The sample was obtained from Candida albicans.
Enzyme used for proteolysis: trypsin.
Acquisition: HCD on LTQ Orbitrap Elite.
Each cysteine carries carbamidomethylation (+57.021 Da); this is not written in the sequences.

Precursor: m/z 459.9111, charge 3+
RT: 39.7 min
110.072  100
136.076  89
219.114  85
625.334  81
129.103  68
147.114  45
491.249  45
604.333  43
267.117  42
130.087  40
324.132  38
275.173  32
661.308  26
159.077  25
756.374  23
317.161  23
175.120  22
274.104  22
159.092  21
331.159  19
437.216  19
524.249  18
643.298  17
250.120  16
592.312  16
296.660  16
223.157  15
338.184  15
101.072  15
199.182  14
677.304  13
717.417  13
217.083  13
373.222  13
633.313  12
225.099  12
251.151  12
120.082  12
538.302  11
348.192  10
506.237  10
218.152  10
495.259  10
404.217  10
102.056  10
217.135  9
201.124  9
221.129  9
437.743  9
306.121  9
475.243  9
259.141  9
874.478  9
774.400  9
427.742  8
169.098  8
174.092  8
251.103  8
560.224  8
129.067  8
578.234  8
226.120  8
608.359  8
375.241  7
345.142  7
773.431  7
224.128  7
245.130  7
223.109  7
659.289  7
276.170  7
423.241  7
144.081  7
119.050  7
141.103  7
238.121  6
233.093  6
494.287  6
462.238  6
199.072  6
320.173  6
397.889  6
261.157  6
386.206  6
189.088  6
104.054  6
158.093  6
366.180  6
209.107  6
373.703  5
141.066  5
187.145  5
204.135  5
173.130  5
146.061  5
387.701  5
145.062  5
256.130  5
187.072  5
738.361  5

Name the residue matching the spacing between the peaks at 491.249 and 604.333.
Observed 113.084, residue mass 113.084, matched to leucine or isoleucine (L/I).

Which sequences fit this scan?
DAHISHIISEGAK (almost certain)

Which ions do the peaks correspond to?
110.072  imm(H)
219.114  b4^2+
129.103  y1-18
147.114  y1
491.249  y5
604.333  y6
130.087  y1-17
324.132  b3
275.173  y3
661.308  b6
159.077  a2
274.104  int(SEG)
331.159  b6^2+
437.216  b4
524.249  b5
643.298  b6-18
223.157  int(HI-28)
338.184  int(HIS)
101.072  int(GA-28)
717.417  y7
217.083  int(SE)
633.313  a6
225.099  int(SH)
251.151  int(HI)
506.237  b5-18
218.152  y2
404.217  y4
102.056  imm(E)
201.124  y2-17
306.121  b3-18
475.243  int(HISH)
774.400  b7
427.742  y8^2+
129.067  int(GA)
345.142  int(SEGA)
199.072  int(SE-18)
320.173  int(HIS-18)
397.889  y11^3+
386.206  y4-18
189.088  int(SE-28)
387.701  b7^2+
187.072  b2